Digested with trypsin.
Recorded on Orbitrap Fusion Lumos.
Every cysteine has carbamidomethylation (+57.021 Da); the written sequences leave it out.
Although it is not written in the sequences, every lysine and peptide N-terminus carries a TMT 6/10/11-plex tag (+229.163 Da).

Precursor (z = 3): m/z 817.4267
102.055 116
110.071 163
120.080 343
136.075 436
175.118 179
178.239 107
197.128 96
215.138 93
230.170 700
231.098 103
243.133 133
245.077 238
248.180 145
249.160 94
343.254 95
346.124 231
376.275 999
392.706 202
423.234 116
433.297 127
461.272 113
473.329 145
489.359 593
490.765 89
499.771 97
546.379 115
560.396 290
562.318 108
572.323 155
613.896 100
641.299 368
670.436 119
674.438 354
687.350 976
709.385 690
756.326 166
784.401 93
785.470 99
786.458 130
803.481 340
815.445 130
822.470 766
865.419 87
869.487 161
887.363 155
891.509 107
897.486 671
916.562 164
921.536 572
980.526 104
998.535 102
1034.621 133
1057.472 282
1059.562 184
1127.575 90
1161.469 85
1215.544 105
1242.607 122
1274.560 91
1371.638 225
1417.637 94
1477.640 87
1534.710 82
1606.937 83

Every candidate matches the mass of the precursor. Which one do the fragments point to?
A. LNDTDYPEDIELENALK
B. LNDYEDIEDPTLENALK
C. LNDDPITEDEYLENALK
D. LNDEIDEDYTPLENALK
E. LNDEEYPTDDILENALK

Chosen: C (LNDDPITEDEYLENALK). Ion matches (b and y): 9 for A, 9 for B, 16 for C, 9 for D and 9 for E.

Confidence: 0.99
Peak annotations: y(1) +K at 376.275; y(2) +L at 489.359; y(3) +A at 560.396; y(4) +N at 674.438; y(5) +E at 803.481; y(6) +L at 916.562; b(1) +L at 343.254; b(3) +ND at 572.323; b(4) +D at 687.350; b(5) +P at 784.401; b(6) +I at 897.486; b(7) +T at 998.535; b(8) +E at 1127.575; b(9) +D at 1242.607; b(10) +E at 1371.638; b(11) +Y at 1534.710; y(5)-H2O at 785.470; y(5)-NH3 at 786.458; b(7)-H2O at 980.526; a(6) at 869.487; internal IT-H2O at 197.128; internal IT at 215.138; internal TE at 231.098; internal LE at 243.133; internal ED at 245.077; internal TED at 346.124; immonium E at 102.055; immonium Y at 136.075; cleaved tag at 230.170